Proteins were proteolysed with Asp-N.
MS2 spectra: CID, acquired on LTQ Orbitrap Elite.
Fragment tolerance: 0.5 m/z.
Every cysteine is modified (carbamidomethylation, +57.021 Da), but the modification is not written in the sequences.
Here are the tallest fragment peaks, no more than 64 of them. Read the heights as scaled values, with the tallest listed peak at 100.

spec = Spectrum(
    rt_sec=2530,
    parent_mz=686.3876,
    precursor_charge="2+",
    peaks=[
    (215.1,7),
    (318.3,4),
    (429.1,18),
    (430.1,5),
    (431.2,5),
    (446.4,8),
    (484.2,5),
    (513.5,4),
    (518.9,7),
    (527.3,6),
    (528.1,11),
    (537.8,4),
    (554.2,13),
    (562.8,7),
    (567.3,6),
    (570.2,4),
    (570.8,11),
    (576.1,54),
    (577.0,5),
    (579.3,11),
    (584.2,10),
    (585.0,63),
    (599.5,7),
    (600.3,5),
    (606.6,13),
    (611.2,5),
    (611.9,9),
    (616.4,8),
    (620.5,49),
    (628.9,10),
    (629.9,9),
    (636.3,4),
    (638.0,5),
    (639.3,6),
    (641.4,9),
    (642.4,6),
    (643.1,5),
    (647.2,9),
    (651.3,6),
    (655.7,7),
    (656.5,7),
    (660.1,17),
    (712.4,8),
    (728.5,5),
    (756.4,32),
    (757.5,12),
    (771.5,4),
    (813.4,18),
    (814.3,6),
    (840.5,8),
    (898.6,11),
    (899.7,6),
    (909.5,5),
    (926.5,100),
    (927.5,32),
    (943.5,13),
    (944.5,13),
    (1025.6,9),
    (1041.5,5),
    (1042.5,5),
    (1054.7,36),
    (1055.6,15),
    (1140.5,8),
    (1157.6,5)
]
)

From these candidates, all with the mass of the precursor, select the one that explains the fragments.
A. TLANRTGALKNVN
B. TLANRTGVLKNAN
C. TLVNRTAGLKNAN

C (TLVNRTAGLKNAN). Totals of matched b and y ions: 9 for A, 12 for B and 16 for C.

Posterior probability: 99%
Peak annotations:
y4	446.4
y6	616.4
y9	944.5
y11	1157.6
y11++	579.3
b2	215.1
b5	584.2
b7	756.4
b8	813.4
b9	926.5
b10	1054.7
b10++	528.1
b11++	585.0
b12++	620.5
y4-NH3	429.1
y8-NH3	771.5
y10-NH3	1041.5
b5-NH3	567.3
b9-NH3	909.5
a7	728.5
y4-NH3 13C	430.1
b7 13C	757.5
b8 13C	814.3
b9 13C	927.5
b10 13C	1055.6